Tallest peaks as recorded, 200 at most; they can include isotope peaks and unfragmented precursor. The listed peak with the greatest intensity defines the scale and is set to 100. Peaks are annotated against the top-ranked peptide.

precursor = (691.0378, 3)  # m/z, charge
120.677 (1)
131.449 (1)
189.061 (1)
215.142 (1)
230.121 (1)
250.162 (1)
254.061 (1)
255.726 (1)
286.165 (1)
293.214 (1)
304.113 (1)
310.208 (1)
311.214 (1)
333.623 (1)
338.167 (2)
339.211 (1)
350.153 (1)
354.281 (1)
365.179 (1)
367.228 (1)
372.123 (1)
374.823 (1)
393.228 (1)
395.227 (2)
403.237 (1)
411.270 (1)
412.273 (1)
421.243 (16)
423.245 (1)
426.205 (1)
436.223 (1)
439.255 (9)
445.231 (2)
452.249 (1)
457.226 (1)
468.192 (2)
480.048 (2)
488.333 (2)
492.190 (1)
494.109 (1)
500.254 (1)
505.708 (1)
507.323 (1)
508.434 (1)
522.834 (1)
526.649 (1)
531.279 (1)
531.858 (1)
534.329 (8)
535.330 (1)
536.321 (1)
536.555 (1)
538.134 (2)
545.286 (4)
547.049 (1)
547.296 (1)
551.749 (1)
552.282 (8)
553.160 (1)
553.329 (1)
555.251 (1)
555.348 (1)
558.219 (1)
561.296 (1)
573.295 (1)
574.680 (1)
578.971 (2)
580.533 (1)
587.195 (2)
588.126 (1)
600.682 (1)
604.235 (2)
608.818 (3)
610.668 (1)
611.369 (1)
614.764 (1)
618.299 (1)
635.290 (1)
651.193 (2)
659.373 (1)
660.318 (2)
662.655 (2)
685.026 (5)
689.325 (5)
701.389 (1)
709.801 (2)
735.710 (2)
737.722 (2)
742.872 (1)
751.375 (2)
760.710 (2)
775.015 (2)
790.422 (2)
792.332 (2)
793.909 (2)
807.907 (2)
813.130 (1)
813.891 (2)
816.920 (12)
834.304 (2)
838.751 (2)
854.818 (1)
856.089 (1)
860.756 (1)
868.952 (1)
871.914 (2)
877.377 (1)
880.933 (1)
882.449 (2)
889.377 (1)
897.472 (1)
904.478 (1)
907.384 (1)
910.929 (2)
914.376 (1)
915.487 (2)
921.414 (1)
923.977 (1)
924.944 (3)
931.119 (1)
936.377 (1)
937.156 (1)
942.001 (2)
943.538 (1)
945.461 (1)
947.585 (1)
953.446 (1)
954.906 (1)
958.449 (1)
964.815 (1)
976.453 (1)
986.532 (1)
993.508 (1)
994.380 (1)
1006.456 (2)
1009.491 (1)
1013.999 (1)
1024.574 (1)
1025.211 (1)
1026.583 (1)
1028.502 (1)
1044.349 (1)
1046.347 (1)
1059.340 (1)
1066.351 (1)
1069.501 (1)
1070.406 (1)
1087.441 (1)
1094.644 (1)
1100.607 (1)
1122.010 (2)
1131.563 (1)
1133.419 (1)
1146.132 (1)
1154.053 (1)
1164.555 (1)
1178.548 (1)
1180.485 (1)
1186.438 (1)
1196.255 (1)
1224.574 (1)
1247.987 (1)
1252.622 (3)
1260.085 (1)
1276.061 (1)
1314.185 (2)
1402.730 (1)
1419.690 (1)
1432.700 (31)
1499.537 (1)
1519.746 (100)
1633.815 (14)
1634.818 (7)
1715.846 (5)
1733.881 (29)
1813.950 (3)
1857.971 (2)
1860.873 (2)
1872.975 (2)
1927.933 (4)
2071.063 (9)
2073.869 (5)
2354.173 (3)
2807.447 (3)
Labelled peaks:
552.282 y9++
608.818 y10++
1432.700 y12
1519.746 y13
816.920 y14++
1733.881 y15
923.977 y16++
439.255 b4
436.223 y7-NH3++
500.254 y8-NH3++
751.375 y13-H2O++
807.907 y14-H2O++
421.243 b4-H2O
534.329 b5-H2O
310.208 a3
685.026 precursor-H2O+++
304.113 internal SSE
311.214 a3 13C
535.330 b5-H2O 13C
Peptide call: [Gln->pyro-Glu]-QLLTLSSELSQARDENKR
How sure: 0.90
PTMs: cyclisation to pyroglutamate on the N-terminus; Molecular formula: C86H147N27O32; Monoisotopic mass: 2070.0705 Da; Precursor mass error: +10.1 ppm; Bonds covered: 7 of 17; Species: Homo sapiens; Precursor neutral mass: 2070.092 Da

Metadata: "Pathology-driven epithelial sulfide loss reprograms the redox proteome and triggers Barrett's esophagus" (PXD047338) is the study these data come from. Source species: Homo sapiens. Digestion: trypsin. Measurements were performed with timsTOF Pro 2 as the instrument.